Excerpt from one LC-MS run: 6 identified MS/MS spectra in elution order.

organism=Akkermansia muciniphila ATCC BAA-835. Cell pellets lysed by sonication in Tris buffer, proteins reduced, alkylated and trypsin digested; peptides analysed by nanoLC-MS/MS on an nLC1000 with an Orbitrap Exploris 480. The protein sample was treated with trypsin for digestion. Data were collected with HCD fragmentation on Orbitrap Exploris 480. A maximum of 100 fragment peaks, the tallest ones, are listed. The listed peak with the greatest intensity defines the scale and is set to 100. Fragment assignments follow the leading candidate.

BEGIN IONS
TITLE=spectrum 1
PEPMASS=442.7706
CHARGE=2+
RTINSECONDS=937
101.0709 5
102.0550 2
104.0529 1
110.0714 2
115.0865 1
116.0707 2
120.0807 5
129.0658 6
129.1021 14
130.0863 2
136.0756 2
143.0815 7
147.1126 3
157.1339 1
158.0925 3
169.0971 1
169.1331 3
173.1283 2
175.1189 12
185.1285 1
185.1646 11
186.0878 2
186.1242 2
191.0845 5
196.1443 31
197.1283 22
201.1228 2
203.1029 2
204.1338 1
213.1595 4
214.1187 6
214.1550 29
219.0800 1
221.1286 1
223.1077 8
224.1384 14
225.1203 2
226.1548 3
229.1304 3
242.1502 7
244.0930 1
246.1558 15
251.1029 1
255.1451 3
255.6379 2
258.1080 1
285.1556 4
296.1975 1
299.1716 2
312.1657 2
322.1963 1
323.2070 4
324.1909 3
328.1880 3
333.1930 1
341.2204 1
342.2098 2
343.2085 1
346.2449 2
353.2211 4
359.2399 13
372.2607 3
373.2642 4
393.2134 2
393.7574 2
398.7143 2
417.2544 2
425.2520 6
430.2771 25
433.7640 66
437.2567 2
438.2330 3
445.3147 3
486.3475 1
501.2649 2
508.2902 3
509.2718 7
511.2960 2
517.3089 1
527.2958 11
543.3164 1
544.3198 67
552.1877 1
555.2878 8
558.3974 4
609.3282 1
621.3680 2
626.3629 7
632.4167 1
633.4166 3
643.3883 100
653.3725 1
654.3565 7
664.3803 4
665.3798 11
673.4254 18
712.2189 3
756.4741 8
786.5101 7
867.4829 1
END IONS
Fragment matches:
| m/z | ion |
|---|---|
| 101.07 | a1 |
| 157.13 | internal AI-CO |
| 158.09 | y1-NH3 |
| 175.12 | y1 |
| 185.13 | internal AI |
| 186.09 | internal NA |
| 186.12 | internal VN-CO |
| 214.12 | internal VN |
| 214.16 | a2 |
| 224.14 | b2-H2O |
| 225.12 | b2-NH3 |
| 229.13 | y2-NH3 |
| 242.15 | b2 |
| 246.16 | y2 |
| 285.16 | internal VNA |
| 299.17 | internal NAI |
| 322.20 | y6 2+ |
| 323.21 | b3-H2O |
| 324.19 | b3-NH3 |
| 341.22 | b3 |
| 342.21 | y3-NH3 |
| 359.24 | y3 |
| 430.28 | y4 |
| 433.76 | prec-H2O 2+ |
| 438.23 | b4-NH3 |
| 508.29 | b5-H2O |
| 509.27 | b5-NH3 |
| 527.30 | y5-NH3 |
| 544.32 | y5 |
| 621.37 | b6-H2O |
| 626.36 | y6-NH3 |
| 643.39 | y6 |
| 756.47 | y7 |
Top hit: QIVNAIAR - firm
Theoretical neutral mass: 883.5240 Da
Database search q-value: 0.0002
Protein: Tetratricopeptide TPR_2 repeat protein (Amuc_1943, B2UNP0)
Protein's organism: Akkermansia muciniphila
Order not fixed by the main ion series: none
Probable co-eluting peptide: VLDLVKAK, 2+, precursor 443.29. Ions: y1 147.11, b2 213.16, b3 328.19, y3 346.24, y4 445.31, y5 558.40, y6 673.43, y7 786.51

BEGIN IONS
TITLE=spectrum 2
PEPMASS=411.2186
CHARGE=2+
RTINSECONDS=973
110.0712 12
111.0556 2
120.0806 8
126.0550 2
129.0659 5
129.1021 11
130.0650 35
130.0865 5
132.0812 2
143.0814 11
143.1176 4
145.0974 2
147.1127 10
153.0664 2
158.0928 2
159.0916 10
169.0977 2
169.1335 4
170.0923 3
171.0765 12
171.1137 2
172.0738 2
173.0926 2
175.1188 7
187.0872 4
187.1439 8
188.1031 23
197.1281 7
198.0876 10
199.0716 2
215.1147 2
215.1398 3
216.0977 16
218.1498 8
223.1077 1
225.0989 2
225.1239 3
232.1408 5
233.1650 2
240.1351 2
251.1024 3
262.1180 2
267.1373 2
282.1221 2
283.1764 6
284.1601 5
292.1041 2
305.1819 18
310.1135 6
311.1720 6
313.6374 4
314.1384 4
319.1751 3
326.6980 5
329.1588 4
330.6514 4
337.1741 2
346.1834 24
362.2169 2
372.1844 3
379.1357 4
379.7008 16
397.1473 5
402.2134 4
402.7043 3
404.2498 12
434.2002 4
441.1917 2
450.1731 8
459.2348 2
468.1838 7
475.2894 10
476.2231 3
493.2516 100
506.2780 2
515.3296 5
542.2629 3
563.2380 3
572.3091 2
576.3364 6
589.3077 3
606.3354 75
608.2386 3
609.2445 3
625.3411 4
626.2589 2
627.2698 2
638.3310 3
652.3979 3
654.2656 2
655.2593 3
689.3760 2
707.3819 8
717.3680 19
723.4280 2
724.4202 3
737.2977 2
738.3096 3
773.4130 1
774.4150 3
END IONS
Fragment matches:
| m/z | ion |
|---|---|
| 120.08 | imm. F |
| 158.09 | y1-NH3 |
| 175.12 | y1 |
| 187.14 | internal TL-CO |
| 188.10 | a2 |
| 197.13 | internal TL-H2O |
| 198.09 | b2-H2O |
| 199.07 | b2-NH3 |
| 215.11 | y2-NH3 |
| 215.14 | internal TL |
| 216.10 | b2 |
| 232.14 | y2 |
| 262.12 | internal FN |
| 311.17 | b3-H2O |
| 329.16 | y3-NH3 |
| 346.18 | y3 |
| 402.21 | prec-H2O 2+ |
| 402.70 | prec-NH3 2+ |
| 476.22 | y4-NH3 |
| 493.25 | y4 |
| 589.31 | y5-NH3 |
| 606.34 | y5 |
| 689.38 | y6-H2O |
| 707.38 | y6 |
Top hit: NTLFNGR - firm
Theoretical neutral mass: 820.4192 Da
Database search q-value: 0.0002
Protein: Peptidase U32 (Amuc_0917, B2UQL4)
Protein's organism: Akkermansia muciniphila
Order not fixed by the main ion series: none
Probable co-eluting peptide: DGHSAWTAVSAK, 3+, precursor 410.54. Ions: y1 147.11, y2 218.15, y3 305.18, b3 310.11, b4 397.15, y4 404.25, b5 468.18, y5 475.29, y6 576.34, b6 654.27

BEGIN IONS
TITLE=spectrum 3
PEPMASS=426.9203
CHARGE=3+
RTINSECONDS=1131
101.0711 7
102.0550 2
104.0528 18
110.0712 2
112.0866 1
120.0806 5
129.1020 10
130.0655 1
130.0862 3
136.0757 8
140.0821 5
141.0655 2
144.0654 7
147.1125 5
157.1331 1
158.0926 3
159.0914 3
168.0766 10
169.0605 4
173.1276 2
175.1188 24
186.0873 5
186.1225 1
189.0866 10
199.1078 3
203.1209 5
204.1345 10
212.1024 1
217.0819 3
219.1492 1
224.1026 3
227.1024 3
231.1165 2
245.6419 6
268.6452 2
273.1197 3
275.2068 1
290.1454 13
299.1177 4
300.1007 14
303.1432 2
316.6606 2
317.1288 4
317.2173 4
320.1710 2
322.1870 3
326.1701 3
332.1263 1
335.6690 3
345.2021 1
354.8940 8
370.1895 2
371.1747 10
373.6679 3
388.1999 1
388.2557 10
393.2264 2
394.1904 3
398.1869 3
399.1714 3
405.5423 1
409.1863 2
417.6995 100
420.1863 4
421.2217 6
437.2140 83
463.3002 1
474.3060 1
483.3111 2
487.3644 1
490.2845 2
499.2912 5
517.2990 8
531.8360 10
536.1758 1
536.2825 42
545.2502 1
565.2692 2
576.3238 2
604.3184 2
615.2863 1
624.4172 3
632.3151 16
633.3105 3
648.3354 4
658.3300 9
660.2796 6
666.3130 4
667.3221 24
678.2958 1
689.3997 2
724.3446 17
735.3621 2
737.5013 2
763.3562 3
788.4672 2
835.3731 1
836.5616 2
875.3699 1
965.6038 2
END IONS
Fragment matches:
| m/z | ion |
|---|---|
| 102.06 | imm. E |
| 110.07 | imm. H |
| 129.10 | y1-H2O |
| 130.09 | y1-NH3 |
| 147.11 | y1 |
| 189.09 | a2 |
| 217.08 | b2 |
| 275.21 | y2 |
| 354.89 | y9 3+ |
| 474.31 | y8-H2O 2+ |
| 483.31 | y8 2+ |
| 487.36 | y4 |
| 531.84 | y9 2+ |
| 624.42 | y5 |
| 737.50 | y6 |
| 836.56 | y7 |
| 965.60 | y8 |
Top hit: DTPEVIHLVKK - good
Theoretical neutral mass: 1277.7343 Da
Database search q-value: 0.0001
Protein: DJ-1 family protein (Amuc_0946, B2UQP3)
Protein's organism: Akkermansia muciniphila
Order not fixed by the main ion series: D1-T2, L8-V9
Probable co-eluting peptide: YRTPNMEALGK, 3+, precursor 427.22. Ions: y2 204.13, y3 317.22, b2 320.17, y4 388.26, b3 421.22, y5 517.30, b5 632.32, y6 648.34, b6 763.36

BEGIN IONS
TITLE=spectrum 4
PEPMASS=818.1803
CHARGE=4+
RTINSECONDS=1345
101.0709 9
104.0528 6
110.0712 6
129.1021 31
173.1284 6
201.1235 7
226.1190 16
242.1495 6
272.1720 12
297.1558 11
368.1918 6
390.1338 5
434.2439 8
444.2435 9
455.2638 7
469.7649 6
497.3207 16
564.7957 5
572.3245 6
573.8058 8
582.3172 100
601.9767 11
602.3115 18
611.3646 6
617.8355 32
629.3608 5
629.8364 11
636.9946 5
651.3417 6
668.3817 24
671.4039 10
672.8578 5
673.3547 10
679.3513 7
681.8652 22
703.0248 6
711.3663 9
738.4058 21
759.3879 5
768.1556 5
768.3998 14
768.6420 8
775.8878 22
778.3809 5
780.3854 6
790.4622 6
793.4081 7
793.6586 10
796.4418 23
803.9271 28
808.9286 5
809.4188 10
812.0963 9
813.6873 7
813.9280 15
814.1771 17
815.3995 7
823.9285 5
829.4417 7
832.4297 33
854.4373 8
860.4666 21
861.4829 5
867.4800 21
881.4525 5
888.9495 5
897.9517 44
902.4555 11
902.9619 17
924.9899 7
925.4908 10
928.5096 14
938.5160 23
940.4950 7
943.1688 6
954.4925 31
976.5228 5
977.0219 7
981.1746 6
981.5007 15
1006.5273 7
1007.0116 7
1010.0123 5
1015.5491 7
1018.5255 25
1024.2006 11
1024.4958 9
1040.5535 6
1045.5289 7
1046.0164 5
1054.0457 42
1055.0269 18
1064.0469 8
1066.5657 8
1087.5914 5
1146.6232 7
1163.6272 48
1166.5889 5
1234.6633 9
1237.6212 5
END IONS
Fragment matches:
| m/z | ion |
|---|---|
| 101.07 | imm. Q |
| 104.05 | imm. M |
| 173.13 | a2 |
| 201.12 | b2 |
| 226.12 | internal PQ |
| 242.15 | internal LQ |
| 272.17 | y2 |
| 297.16 | internal QAP |
| 368.19 | internal APQA |
| 434.24 | y8 2+ |
| 444.24 | b4 |
| 469.76 | y9 2+ |
| 497.32 | y4 |
| 572.32 | b11 2+ |
| 573.81 | y11-NH3 2+ |
| 582.32 | y11 2+ |
| 611.36 | y5 |
| 617.84 | y12 2+ |
| 629.36 | b6 |
| 629.84 | b12 2+ |
| 668.38 | y6 |
| 673.35 | y13-NH3 2+ |
| 679.35 | b18 3+ |
| 681.87 | y13 2+ |
| 703.02 | b19 3+ |
| 711.37 | b13 2+ |
| 738.41 | y14 2+ |
| 775.89 | b14 2+ |
| 793.41 | y29 4+ |
| 793.66 | y29 4+ iso1 |
| 796.44 | y7 |
| 803.93 | y15 2+ |
| 813.93 | prec-NH3 4+ |
| 814.18 | prec-NH3 4+ iso1 |
| 829.44 | b8 |
| 832.43 | b15 2+ |
| 860.47 | y16 2+ |
| 867.48 | y8 |
| 888.95 | b16-H2O 2+ |
| 897.95 | b16 2+ |
| 924.99 | y17 2+ |
| 925.49 | y17 2+ iso1 |
| 928.51 | b9 |
| 938.52 | y9 |
| 954.49 | b17 2+ |
| 981.17 | y27 3+ |
| 981.50 | y27 3+ iso1 |
| 1006.53 | y18 2+ |
| 1010.01 | b18-NH3 2+ |
| 1015.55 | b10 |
| 1018.53 | b18 2+ |
| 1045.53 | b19-NH3 2+ |
| 1054.05 | b19 2+ |
| 1055.03 | y19-H2O 2+ |
| 1066.57 | y10 |
| 1163.63 | y11 |
| 1166.59 | b21 2+ |
| 1234.66 | y12 |
| 1237.62 | b23 2+ |
Top hit: VTKDGKEAVSKDYEIMLQAPQAAQGNPKPR - firm
Theoretical neutral mass: 3268.6874 Da
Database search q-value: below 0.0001
Protein: Beta-hexosaminidase Amuc_2136 (Amuc_2136, B2UPR7)
Protein's organism: Akkermansia muciniphila
Order not fixed by the main ion series: G5-K6, E7-A8, P27-K28, P29-R30

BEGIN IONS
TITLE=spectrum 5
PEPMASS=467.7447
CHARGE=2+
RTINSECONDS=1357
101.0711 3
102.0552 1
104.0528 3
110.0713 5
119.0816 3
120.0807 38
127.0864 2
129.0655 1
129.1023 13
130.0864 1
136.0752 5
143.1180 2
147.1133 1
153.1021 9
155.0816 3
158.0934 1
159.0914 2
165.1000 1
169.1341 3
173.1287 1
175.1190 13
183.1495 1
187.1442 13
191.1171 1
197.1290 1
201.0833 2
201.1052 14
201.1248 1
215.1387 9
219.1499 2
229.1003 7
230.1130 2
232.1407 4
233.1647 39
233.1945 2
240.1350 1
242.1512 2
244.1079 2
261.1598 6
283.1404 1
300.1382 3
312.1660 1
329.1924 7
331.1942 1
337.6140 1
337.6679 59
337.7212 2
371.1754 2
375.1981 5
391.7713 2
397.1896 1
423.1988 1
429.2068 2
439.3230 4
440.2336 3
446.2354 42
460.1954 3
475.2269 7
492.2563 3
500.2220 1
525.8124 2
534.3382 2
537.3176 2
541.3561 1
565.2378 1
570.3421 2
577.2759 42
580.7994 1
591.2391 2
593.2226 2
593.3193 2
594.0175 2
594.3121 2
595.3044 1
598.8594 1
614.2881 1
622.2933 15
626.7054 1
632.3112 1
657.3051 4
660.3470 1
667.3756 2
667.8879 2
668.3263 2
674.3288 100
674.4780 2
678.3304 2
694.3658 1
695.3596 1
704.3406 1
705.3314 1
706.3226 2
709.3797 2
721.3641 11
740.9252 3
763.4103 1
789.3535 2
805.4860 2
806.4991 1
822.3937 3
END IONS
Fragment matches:
| m/z | ion |
|---|---|
| 102.06 | imm. E |
| 104.05 | imm. M |
| 120.08 | imm. F |
| 158.09 | y1-NH3 |
| 175.12 | y1 |
| 201.11 | internal PM-CO |
| 229.10 | internal PM |
| 233.16 | a2 |
| 261.16 | b2 |
| 300.14 | internal PMA |
| 337.67 | y6 2+ |
| 371.18 | internal PMAA |
| 375.20 | y3 |
| 429.21 | y4-NH3 |
| 446.24 | y4 |
| 577.28 | y5 |
| 657.31 | y6-NH3 |
| 674.33 | y6 |
Top hit: FLPMAAER - firm
Theoretical neutral mass: 933.4742 Da
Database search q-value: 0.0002
Protein: Gamma-glutamyl phosphate reductase (proA, B2UNZ6)
Protein's organism: Akkermansia muciniphila
Order not fixed by the main ion series: F1-L2, A6-E7
Probable co-eluting peptide: DRGMMLTTYPGR, 3+, precursor 466.56. Ions: y2 232.14, y3 329.19, b4 460.20, y4 492.26, b5 591.24

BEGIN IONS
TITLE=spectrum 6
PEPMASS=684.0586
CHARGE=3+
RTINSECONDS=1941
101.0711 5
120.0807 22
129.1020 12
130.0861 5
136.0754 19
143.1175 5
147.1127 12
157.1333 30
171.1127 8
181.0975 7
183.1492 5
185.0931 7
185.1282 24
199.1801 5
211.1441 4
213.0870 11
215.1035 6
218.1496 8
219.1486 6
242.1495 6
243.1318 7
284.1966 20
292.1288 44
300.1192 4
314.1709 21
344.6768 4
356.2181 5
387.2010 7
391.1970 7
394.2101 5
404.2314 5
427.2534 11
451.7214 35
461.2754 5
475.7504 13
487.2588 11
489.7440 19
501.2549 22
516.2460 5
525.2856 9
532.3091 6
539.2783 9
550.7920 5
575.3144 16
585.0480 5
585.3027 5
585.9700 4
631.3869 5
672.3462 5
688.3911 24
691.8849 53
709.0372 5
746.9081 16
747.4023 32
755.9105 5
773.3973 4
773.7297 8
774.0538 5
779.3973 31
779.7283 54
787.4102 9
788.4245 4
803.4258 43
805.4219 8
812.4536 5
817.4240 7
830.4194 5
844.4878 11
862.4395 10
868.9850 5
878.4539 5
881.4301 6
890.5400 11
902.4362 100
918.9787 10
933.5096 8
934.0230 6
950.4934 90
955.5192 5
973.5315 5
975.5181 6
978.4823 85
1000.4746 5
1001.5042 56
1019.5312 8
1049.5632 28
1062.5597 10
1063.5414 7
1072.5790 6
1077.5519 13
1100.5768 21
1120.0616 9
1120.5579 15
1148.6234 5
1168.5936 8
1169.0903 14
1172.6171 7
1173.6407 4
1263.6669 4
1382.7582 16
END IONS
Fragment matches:
| m/z | ion |
|---|---|
| 101.07 | imm. Q |
| 129.10 | y1-H2O |
| 130.09 | y1-NH3 |
| 147.11 | y1 |
| 157.13 | a2 |
| 185.13 | b2 |
| 218.15 | y2 |
| 314.17 | b3 |
| 427.25 | b4 |
| 532.31 | y5 |
| 631.39 | y6 |
| 691.88 | y14 2+ |
| 746.91 | y15-H2O 2+ |
| 747.40 | y15-NH3 2+ |
| 755.91 | y15 2+ |
| 812.45 | y16 2+ |
| 844.49 | y9 |
| 868.99 | y17 2+ |
| 933.51 | y18 2+ |
| 955.52 | y10-NH3 |
| 1172.62 | y12 |
| 1382.76 | y14 |
Top hit: ALELLQPLAEQGGVVGKEAK - firm
Theoretical neutral mass: 2049.1470 Da
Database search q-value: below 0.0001
Protein: LysM domain-containing protein (Amuc_0977, B2UQS4)
Protein's organism: Akkermansia muciniphila
Order not fixed by the main ion series: A1-L2, P7-L8, A9-Q11, G12-V14, G16-E18
Probable co-eluting peptide: TERPGFVDVVFDINEGKK, 3+, precursor 684.03. Ions: b3 387.20, y5 575.31, b7 787.41, y7 803.43, b8 902.44, y8 950.49, b9 1001.50, y9 1049.56, b10 1100.58, y10 1148.62